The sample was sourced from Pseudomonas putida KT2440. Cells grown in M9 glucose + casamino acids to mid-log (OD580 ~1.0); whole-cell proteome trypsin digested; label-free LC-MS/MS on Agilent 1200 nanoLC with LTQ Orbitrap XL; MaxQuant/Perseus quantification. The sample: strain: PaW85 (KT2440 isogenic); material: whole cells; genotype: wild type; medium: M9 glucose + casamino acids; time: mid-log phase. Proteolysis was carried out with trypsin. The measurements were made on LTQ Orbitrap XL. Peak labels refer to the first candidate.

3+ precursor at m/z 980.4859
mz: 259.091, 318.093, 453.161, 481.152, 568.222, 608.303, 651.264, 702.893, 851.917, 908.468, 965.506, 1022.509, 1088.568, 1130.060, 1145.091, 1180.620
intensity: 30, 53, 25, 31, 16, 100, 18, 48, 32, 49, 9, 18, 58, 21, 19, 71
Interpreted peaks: 608.30: y5, 702.89: y12^2, 1088.57: y19^2, 1145.09: y20^2 +I, 1180.62: y21^2 +A, 318.09: b3 +SDD, 481.15: b4 +Y, 651.26: b6 +VA, 453.16: a4
Plausible peptides:
#1 SDDYVAIAEKAEQDLRDLLSVPSNYK (90%)
PTMs: none
Chemical formula: C128H203N33O46
Precursor error: -6.8 ppm
Intensity explained: 71%
Backbone bonds with an ion: 7 of 25
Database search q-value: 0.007
Protein match: Phosphoserine aminotransferase (serC, Q88M07)
Protein's organism: Pseudomonas putida
Measured neutral mass: 2938.436 Da
Order not shown by the fragments: S1-D3, A8-D14, L15-V21, P22-K26